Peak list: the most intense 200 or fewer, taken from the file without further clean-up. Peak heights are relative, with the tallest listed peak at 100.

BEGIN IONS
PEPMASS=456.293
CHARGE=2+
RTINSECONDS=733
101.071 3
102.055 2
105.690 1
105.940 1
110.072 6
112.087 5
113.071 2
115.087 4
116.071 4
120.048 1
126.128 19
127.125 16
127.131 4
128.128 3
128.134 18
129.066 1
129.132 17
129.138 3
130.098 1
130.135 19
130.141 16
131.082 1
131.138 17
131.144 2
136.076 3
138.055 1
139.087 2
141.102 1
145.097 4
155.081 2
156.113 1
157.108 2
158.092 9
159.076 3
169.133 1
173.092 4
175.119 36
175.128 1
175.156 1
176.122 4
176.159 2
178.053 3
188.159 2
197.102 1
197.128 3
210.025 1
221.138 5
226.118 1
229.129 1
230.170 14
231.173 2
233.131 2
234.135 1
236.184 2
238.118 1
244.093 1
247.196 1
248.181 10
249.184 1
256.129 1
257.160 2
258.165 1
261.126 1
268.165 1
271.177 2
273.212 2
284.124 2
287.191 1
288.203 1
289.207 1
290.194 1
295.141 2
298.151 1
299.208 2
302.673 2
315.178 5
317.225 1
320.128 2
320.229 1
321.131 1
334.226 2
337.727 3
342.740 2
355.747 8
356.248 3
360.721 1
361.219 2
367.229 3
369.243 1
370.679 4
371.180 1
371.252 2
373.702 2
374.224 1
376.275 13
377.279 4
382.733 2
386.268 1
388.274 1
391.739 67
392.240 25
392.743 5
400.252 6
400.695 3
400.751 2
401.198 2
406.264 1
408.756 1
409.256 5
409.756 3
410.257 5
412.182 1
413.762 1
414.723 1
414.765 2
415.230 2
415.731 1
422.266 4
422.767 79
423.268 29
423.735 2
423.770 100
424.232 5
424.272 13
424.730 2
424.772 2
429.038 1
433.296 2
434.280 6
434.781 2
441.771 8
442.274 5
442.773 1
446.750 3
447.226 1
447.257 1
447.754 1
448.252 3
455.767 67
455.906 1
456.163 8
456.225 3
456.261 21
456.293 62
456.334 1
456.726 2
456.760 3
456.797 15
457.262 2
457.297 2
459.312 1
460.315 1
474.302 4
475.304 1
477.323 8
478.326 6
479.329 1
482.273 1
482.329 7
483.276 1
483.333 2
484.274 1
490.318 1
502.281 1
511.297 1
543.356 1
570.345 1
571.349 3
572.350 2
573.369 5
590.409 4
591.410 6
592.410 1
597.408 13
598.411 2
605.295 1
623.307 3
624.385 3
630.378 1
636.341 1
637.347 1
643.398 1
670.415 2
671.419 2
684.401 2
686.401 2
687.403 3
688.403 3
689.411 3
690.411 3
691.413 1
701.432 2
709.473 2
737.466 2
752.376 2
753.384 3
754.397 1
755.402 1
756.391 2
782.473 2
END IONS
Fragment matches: nothing assigned
Hits: unknown
Neutral mass: 910.571 Da

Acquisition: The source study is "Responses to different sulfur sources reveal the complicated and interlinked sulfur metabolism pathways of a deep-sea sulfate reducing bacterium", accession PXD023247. The sample originates from Oceanidesulfovibrio marinus. The sample: run type: fraction series; strain: CS1; material: cells. The digesting enzyme was trypsin. Mass spectrometer: Q Exactive Plus. Fragmentation method: HCD.